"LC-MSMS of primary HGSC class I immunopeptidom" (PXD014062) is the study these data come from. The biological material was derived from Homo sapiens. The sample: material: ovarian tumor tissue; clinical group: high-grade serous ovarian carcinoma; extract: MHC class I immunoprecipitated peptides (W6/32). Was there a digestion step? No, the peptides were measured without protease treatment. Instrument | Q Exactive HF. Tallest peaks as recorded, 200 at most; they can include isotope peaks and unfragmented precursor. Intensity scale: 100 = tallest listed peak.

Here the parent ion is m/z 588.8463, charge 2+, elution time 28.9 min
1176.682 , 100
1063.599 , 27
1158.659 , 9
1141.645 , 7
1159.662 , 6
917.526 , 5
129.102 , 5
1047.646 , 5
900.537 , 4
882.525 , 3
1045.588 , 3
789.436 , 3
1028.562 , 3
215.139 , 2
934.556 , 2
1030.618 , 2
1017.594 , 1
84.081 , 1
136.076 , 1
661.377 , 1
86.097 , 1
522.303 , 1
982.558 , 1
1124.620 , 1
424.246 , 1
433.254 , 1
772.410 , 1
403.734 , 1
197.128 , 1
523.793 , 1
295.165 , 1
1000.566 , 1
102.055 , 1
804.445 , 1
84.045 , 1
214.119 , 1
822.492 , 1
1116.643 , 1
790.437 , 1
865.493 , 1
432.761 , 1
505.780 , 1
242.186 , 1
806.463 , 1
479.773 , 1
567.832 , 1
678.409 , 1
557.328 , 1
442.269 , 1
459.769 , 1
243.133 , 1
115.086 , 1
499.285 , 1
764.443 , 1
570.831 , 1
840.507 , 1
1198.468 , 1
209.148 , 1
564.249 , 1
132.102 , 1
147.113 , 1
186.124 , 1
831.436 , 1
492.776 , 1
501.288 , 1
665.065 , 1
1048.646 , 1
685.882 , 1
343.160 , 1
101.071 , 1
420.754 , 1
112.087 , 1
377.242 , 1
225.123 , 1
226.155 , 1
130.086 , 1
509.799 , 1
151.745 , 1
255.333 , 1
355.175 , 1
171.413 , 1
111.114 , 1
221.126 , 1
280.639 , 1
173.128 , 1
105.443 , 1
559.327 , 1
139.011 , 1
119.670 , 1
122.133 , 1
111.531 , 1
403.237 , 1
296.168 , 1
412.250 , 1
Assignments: y1 = 132.102 | y2 = 295.165 | y4 = 522.303 | y5 = 678.409 | y6 = 806.463 | y6++ = 403.734 | y7 = 934.556 | y8 = 1047.646 | b2 = 243.133 | b4 = 499.285 | b7 = 882.525 | b8 = 1045.588 | y5-NH3 = 661.377 | y6-NH3 = 789.436 | y7-NH3 = 917.526 | y8-NH3 = 1030.618 | b2-H2O = 225.123 | b7-NH3 = 865.493 | b7-H2O++ = 432.761 | b7-NH3++ = 433.254 | b8-NH3 = 1028.562 | a1 = 102.055 | a2 = 215.139 | a8 = 1017.594 | precursor = 1176.682 | immonium E-H2O = 84.045 | immonium K-NH3 = 84.081 | immonium L/I = 86.097 | immonium Q = 101.071 | immonium R-NH3 = 112.087 | immonium Y = 136.076 | y2 isotope = 296.168 | y6-NH3 isotope = 790.437 | y8 isotope = 1048.646
Top candidate: ELKQRARYL
How sure: very strong, 99%
Formula: C52H89N17O14 | Theoretical neutral mass: 1175.6775 Da | Matched intensity: 67% | Backbone bonds with an ion: 7 of 8 | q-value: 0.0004 | Protein match: Elongation factor 2 (EEF2, P13639) | Residues: 627-635 | Measured neutral mass: 1175.678 Da